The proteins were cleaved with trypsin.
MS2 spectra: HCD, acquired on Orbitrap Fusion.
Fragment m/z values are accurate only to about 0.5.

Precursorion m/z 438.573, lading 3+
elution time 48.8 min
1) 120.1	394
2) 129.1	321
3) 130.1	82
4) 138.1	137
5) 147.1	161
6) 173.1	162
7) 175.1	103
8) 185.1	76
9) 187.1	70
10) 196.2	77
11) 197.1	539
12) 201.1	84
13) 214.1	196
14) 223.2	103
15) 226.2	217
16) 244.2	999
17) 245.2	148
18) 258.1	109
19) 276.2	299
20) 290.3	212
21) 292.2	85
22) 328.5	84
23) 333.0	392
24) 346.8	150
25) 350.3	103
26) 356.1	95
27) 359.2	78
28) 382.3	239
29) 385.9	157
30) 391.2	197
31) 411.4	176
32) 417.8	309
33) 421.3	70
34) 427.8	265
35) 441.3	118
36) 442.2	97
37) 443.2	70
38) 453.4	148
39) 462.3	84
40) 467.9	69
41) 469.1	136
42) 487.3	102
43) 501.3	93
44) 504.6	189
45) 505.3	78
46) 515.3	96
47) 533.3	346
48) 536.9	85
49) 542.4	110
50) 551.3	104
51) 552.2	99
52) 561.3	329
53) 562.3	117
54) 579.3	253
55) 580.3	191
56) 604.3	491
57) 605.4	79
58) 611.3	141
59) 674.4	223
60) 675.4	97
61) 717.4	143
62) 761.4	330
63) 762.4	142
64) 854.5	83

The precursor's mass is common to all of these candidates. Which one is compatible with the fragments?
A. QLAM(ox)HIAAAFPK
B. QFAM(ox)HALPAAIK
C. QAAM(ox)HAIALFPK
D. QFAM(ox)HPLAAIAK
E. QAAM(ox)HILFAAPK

Chosen: A (QLAM(ox)HIAAAFPK). Matching the b and y ions to the spectrum gives 14 for A, 3 for B, 7 for C, 4 for D and 6 for E.

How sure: 99%
Peak annotations:
* 120.1 = imm(F)
* 129.1 = y1-H2O
* 147.1 = y1
* 196.2 = y3(2+)
* 214.1 = a2
* 226.2 = y2-H2O
* 244.2 = y2
* 346.8 = b6-H2O(2+)
* 359.2 = y7(2+)
* 382.3 = b7-H2O(2+)
* 391.2 = y3
* 417.8 = b8-H2O(2+)
* 427.8 = y8(2+)
* 462.3 = y4 or b9(2+)
* 501.3 = y9(2+)
* 515.3 = y5-H2O
* 533.3 = y5
* 536.9 = y10(2+)
* 579.3 = b5-H2O
* 604.3 = y6
* 605.4 = y6 iso1
* 717.4 = y7
* 854.5 = y8